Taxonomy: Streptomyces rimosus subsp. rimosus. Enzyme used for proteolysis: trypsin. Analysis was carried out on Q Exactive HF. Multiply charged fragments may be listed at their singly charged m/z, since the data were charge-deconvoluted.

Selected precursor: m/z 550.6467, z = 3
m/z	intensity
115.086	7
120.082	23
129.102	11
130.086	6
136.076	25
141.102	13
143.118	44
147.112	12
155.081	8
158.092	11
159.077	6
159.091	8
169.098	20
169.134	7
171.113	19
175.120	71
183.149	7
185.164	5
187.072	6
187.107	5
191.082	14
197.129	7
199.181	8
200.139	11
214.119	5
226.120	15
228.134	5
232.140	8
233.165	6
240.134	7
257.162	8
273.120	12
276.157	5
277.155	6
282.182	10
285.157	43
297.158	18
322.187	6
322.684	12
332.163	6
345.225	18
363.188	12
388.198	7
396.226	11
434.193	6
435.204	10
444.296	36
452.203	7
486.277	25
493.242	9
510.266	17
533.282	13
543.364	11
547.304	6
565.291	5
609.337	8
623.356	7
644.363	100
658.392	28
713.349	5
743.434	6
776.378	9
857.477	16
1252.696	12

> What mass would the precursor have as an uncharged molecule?
Subtract 1.00728 from the m/z and multiply the result by 3: 1648.918 Da.

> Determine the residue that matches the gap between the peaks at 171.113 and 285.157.
The difference is 114.044, which corresponds to asparagine (N), residue mass 114.043.

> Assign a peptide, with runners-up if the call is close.
GINLPGAAVNVPALSEK (prob. 0.99)

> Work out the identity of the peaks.
mz,ion
644.363,y6
143.118,a2
285.157,b3
171.113,b2
297.158,int. PGAA
510.266,int. PGAAVN
857.477,y8
226.120,int. PGA
363.188,y3
147.112,y1
1252.696,y13
322.684,y6++
396.226,int. PGAAV
129.102,y1-H2O
282.182,int. PAL
257.162,a3
623.356,b7
130.086,y1-NH3
743.434,y7
547.304,y5
276.157,y2